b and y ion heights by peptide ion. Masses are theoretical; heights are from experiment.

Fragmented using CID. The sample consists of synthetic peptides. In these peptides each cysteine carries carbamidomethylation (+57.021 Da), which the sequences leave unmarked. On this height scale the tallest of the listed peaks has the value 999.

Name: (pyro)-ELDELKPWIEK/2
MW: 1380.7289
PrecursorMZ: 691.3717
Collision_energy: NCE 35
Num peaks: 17
225.123 30 b2
276.155 60 y2
340.150 110 b3
389.239 70 y3
457.279 60 y7 2+
469.193 270 b4
521.800 60 y8 2+
575.319 50 y4
579.314 90 y9 2+
582.277 80 b5
672.372 999 y5
800.466 390 y6
807.425 20 b7
913.551 210 y7
993.504 90 b8
1106.588 80 b9
1235.631 90 b10

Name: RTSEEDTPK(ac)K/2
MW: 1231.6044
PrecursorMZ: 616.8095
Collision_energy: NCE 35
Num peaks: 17
317.218 110 y2
345.188 20 b3
359.654 10 b6 2+
414.271 300 y3
474.231 80 b4
515.319 659 y4
538.759 10 y9 2+
543.757 70 b9 2+
603.273 120 b5
630.346 30 y5
718.300 999 b6
759.388 80 y6
819.348 440 b7
916.401 20 b8
975.463 10 y8
1076.511 20 y9
1086.506 300 b9

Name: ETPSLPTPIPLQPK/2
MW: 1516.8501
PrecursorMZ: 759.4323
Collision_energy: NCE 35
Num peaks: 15
244.166 30 y2
396.753 30 y7 2+
495.803 30 y9 2+
528.266 140 b5
552.345 20 y10 2+
582.361 170 y5
644.387 719 y12 2+
726.367 10 b7
792.498 80 y7
893.545 20 y8
936.504 50 b9
990.598 999 y9
1103.682 20 y10
1274.699 40 b12
1287.767 10 y12

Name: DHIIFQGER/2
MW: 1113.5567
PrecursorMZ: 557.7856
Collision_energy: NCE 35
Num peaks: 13
175.119 20 y1
253.093 509 b2
361.183 70 y3
366.177 529 b3
479.261 160 b4
489.242 110 y4
500.272 230 y8 2+
626.330 50 b5
636.310 480 y5
749.394 999 y6
754.388 50 b6
862.478 589 y7
940.452 30 b8

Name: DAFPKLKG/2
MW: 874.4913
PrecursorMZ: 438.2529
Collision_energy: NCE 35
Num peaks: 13
187.071 140 b2
204.134 30 y2
271.687 50 y5 2+
317.218 30 y3
334.140 160 b3
336.689 20 b6 2+
345.221 609 y6 2+
380.739 280 y7 2+
400.737 90 b7 2+
445.313 20 y4
542.366 999 y5
672.372 40 b6
689.434 170 y6

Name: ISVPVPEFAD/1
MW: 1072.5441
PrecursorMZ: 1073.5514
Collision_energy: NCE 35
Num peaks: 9
352.150 30 y3
496.313 20 b5
578.246 849 y5
722.408 10 b7
774.367 999 y7
869.477 50 b8
873.435 160 y8
940.514 100 b9
960.467 10 y9

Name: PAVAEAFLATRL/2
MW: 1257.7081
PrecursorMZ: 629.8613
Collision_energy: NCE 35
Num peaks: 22
268.166 60 b3
288.203 30 y2
339.203 40 b4
389.251 80 y3
460.288 140 y4
460.764 30 y8 2+
468.245 70 b5
539.282 90 b6
545.816 30 y10 2+
564.314 999 b11 2+
573.372 140 y5
581.335 20 y11 2+
686.351 70 b7
720.440 160 y6
791.477 150 y7
799.435 90 b8
870.472 90 b9
920.520 110 y8
971.520 30 b10
991.557 150 y9
1090.625 80 y10
1161.663 20 y11

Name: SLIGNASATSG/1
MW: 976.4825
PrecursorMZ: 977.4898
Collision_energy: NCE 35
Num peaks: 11
485.272 50 b5
493.225 30 y6
556.309 90 b6
607.268 70 y7
643.341 60 b7
664.290 140 y8
714.378 200 b8
777.374 170 y9
815.426 340 b9
890.458 20 y10
902.458 999 b10

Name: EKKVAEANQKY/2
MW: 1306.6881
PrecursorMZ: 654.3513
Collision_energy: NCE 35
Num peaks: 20
258.145 77 b2
310.176 38 y2
386.240 58 b3
435.738 58 b8 2+
438.235 38 y3
461.735 58 y8 2+
485.308 230 b4
525.783 653 y9 2+
552.278 115 y4
556.345 403 b5
563.814 999 b10 2+
589.830 692 y10 2+
623.315 596 y5
685.388 154 b6
752.357 230 y6
756.425 96 b7
823.394 327 y7
870.468 77 b8
922.463 327 y8
1050.558 230 y9

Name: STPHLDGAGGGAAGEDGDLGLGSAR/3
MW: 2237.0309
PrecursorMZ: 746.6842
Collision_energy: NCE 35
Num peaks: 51
246.156 40 y2
333.188 140 y3
337.203 10 y7 2+
390.210 649 y4
423.199 20 b4
475.720 30 b11 2+
480.741 20 y10 2+
503.294 290 y5
511.239 120 b12 2+
536.283 30 b5
545.262 40 y11 2+
546.757 170 b13 2+
560.315 999 y6
573.773 230 y12 2+
575.268 80 b14 2+
609.291 270 y13 2+
639.789 360 b15 2+
644.810 30 y14 2+
651.310 50 b6
673.399 340 y7
697.303 549 b16 2+
701.831 30 y16 2+
708.331 80 b7
725.813 120 b17 2+
730.342 100 y17 2+
765.861 70 y18 2+
779.368 80 b8
783.327 400 b18 2+
788.426 150 y8
794.372 50 y19 2+
836.390 30 b9
839.869 549 b19 2+
845.448 440 y9
851.885 30 y20 2+
868.380 180 b20 2+
893.411 60 b10
908.427 80 y21 2+
924.922 549 b21 2+
950.433 70 b11
953.432 240 b22 2+
960.474 579 y10
996.948 120 b23 2+
1021.470 230 b12
1025.483 50 y23 2+
1032.467 70 b24 2+
1089.517 160 y11
1092.507 210 b13
1146.539 509 y12
1149.528 50 b14
1217.576 110 y13
1278.571 20 b15

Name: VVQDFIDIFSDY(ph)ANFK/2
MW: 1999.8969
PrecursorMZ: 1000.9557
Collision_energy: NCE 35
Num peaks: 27
327.203 20 b3
408.224 110 y3
442.230 50 b4
479.261 80 y4
589.298 110 b5
702.382 180 b6
722.291 110 y5
817.409 180 b7
837.318 190 y6
837.858 70 y13 2+
901.887 60 y14 2+
924.350 759 y7
930.493 320 b8
951.422 40 y15 2+
1071.418 999 y8
1077.562 210 b9
1164.594 50 b10
1184.502 260 y9
1279.620 30 b11
1299.529 759 y10
1412.613 210 y11
1522.650 40 b12
1559.682 80 y12
1593.687 30 b13
1674.709 80 y13
1707.730 30 b14
1854.799 30 b15

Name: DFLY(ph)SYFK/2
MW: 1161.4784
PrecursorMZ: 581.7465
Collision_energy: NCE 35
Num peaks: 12
263.103 430 b2
294.181 20 y2
376.187 160 b3
450.699 270 y6 2+
457.245 20 y3
524.233 60 y7 2+
544.277 130 y4
619.216 80 b4
787.306 909 y5
869.312 10 b6
900.390 999 y6
1016.380 50 b7

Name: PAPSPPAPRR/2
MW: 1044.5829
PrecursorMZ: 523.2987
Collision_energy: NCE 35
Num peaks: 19
169.097 20 b2
175.119 50 y1
266.150 10 b3
298.685 10 y5 2+
347.211 300 y6 2+
353.182 40 b4
390.727 20 y7 2+
428.273 40 y3
436.243 10 b9 2+
439.254 999 y8 2+
450.235 30 b5
474.772 130 y9 2+
499.310 40 y4
596.363 50 y5
618.325 20 b7
693.415 160 y6
780.448 20 y7
871.478 80 b9
877.500 60 y8